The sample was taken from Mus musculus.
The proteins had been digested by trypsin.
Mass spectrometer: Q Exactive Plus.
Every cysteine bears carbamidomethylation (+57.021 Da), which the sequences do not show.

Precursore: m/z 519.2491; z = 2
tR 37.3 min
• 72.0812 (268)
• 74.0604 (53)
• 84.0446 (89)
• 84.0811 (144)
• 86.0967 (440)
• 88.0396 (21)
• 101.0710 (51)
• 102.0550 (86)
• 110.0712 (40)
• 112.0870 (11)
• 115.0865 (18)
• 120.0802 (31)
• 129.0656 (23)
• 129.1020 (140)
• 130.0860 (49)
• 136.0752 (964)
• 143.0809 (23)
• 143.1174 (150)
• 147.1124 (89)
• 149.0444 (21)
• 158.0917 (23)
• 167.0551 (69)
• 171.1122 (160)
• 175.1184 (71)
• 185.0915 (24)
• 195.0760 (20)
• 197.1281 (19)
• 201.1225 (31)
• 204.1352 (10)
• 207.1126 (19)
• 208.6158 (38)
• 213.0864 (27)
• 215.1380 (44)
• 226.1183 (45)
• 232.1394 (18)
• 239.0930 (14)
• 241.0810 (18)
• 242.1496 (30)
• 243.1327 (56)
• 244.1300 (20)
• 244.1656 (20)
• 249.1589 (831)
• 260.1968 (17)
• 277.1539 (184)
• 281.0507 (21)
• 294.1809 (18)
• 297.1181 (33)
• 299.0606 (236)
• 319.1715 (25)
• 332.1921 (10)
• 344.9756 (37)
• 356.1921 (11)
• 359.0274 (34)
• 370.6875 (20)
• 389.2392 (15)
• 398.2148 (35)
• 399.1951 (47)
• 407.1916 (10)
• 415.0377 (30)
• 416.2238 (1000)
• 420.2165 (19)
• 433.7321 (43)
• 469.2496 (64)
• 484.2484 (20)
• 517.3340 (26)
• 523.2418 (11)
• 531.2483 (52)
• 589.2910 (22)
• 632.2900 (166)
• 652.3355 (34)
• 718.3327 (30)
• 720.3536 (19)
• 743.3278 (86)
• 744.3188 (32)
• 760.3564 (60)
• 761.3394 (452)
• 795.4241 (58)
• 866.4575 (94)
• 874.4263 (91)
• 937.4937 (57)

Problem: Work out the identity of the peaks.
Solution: y1 175.1184; y2 232.1394; y3 319.1715; y4 416.2238; y4++ 208.6158; y5 531.2483; y7 761.3394; y8 874.4263; b2 277.1539; y1-NH3 158.0917; y4-H2O 398.2148; y4-NH3 399.1951; y7-H2O 743.3278; y7-NH3 744.3188; a2 249.1589; internal PS 185.0915; internal DP 213.0864; internal LE-CO 215.1380; internal LE 243.1327; Imm-T 74.0604; Imm-E-H2O 84.0446; Imm-L/I 86.0967; Imm-D 88.0396; Imm-E 102.0550; Imm-R-NH3 112.0870; Imm-Y 136.0752

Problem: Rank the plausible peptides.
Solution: YLETDPSGR
Posterior probability: 99%

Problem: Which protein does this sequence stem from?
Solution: Scinderin (Scin, Q60604), residues 677 to 685.